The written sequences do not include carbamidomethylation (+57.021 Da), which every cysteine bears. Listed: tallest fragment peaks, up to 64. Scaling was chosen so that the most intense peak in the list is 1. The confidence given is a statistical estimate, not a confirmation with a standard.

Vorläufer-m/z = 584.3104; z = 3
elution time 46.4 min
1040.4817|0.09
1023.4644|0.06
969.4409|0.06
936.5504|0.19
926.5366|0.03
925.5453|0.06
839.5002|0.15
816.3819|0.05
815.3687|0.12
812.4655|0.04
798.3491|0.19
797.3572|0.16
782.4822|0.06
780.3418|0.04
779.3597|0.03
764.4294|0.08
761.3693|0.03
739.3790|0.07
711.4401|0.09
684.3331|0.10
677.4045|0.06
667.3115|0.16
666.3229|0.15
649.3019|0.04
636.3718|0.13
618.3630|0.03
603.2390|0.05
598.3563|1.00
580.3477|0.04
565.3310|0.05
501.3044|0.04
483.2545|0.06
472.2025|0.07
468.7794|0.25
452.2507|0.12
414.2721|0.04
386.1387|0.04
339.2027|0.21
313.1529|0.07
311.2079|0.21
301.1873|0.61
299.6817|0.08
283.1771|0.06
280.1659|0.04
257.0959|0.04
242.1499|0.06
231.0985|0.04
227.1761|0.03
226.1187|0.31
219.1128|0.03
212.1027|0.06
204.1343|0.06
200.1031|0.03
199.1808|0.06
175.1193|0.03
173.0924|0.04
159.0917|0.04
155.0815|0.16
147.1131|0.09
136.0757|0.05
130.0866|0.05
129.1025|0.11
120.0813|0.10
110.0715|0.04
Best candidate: PNTGLSGGMPGALPSLPGK
Confidence: high
Modifications: none; Molecular formula: C76H127N21O24S; Explained intensity: 75%; Backbone bonds with an ion: 14 of 18; From protein: Mitochondrial import receptor subunit TOM22 homolog (TOMM22, Q9NS69); Taxon: Homo sapiens; Precursor neutral mass: 1749.909 Da; Order not fixed by the main ion series: P1-N2, G4-L5, S6-G8
Fragment ions:
598.3563  y6
301.1873  y3
226.1187  internal PGA
468.7794  y10++
339.2027  internal PGAL
798.3491  b9-NH3
936.5504  y10
667.3115  b8-NH3
155.0815  internal PG
797.3572  b9-H2O
839.5002  y9
666.3229  b8-H2O
452.2507  internal PSLPG
815.3687  b9
129.1025  y1-H2O
684.3331  b8
711.4401  y7
1040.4817  b12
147.1131  y1
299.6817  y6++
313.1529  b3
782.4822  y8
283.1771  y3-H2O
242.1499  y5-H2O++
212.1027  b2
483.2545  b5
969.4409  b11
204.1343  y2
1023.4644  b12-NH3
130.0866  y1-NH3
414.2721  y4
501.3044  y5
580.3477  y6-H2O

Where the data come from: The biological material was derived from Homo sapiens. Ion dissociation was performed by HCD.